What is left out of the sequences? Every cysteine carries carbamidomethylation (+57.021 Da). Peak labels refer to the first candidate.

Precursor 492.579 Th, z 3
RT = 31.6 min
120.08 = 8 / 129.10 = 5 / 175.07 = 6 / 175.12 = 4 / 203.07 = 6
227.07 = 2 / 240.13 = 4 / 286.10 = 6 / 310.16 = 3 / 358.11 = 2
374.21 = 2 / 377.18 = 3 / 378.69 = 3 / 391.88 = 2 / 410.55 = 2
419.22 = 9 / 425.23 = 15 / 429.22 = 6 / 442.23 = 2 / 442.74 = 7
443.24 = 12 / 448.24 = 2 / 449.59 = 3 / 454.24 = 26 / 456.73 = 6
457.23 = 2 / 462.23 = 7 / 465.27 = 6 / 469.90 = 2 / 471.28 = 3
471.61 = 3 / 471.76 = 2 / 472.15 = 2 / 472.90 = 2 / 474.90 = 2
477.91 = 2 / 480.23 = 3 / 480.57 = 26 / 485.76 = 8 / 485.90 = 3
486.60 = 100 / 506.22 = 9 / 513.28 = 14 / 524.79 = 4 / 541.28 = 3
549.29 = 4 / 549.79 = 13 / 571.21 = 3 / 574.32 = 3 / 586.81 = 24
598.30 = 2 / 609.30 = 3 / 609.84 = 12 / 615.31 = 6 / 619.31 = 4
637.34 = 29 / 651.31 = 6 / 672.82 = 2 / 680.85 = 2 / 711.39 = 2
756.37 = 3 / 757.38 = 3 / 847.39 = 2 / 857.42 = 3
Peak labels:
  175.12 y1
  377.18 y3
  506.22 y4
  619.31 y5
  310.16 y5 2+
  756.37 y6
  378.69 y6 2+
  456.73 y7 2+
  513.28 y8 2+
  586.81 y9 2+
  637.34 y10 2+
  425.23 y10 3+
  680.85 y11 2+
  454.24 y11 3+
  203.07 b2
  857.42 b7
  429.22 b7 2+
  485.76 b8 2+
  651.31 b11 2+
  286.10 b3-H2O
  541.28 b9-H2O 2+
  175.07 a2
  120.08 imm(F)
Sequence: DSTFLRHLESDR
Est. probability: 0.99
Alternative assignments: nothing close
Modifications: none; Molecular formula: C62H98N20O22; Calculated monoisotopic mass: 1474.7165 Da; Matched intensity: 41%; Bond coverage: 10 of 11; Order taken from the database: S10-D11

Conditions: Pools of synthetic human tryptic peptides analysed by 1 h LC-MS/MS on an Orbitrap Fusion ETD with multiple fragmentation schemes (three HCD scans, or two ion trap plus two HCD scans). Recorded for this sample: run type: standard. Fragmentation technique: HCD. No biological sample was used; the peptides were synthesised.